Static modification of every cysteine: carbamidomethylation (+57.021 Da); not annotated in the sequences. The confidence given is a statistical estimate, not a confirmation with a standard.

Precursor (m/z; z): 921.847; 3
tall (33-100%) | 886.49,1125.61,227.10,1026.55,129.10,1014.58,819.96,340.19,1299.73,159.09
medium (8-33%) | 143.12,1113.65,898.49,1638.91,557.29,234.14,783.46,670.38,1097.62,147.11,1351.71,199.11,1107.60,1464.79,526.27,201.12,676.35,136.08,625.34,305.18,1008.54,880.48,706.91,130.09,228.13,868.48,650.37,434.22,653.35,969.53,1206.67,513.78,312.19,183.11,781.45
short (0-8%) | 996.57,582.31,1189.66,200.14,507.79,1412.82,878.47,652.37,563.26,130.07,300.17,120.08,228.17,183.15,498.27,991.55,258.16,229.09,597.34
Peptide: EGEKILIDAGVPEIWVKPLLEEASK (0.99)
Modifications: none; Intensity explained: 87%; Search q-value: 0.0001
Marked peaks: {"y1": 147.11, "y2": 234.14, "y3": 305.18, "y4": 434.22, "y5": 563.26, "y6": 676.35, "y8": 886.49, "y9": 1014.58, "y9(2+)": 507.79, "y10": 1113.65, "y11": 1299.73, "y11(2+)": 650.37, "y12": 1412.82, "y12(2+)": 706.91, "y14": 1638.91, "y14(2+)": 819.96, "b5": 557.29, "b6": 670.38, "b7": 783.46, "b8": 898.49, "b9": 969.53, "b10": 1026.55, "b10(2+)": 513.78, "b11": 1125.61, "b13": 1351.71, "b14": 1464.79, "y1-18": 129.10, "y1-17": 130.09, "y8-18": 868.48, "y9-18": 996.57, "b6-18": 652.37, "b6-17": 653.35, "b8-18": 880.48, "b10-18": 1008.54, "b11-18": 1107.60, "a11": 1097.62, "internal-PE-28": 199.11, "internal-PE": 227.10, "internal-AGV": 228.13, "internal-VK": 228.17, "internal-IW": 300.17, "internal-PEI": 340.19, "internal-PEIW": 526.27, "internal-PLLEE": 582.31, "internal-PEIWV": 625.34, "immonium W": 159.09}

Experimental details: Sample conditions: organism: Metallosphaera javensis; material: whole cells; treatment: none (host monoculture). The protease used was trypsin. Note that the data were acquired on Orbitrap Exploris 480 with HCD fragmentation.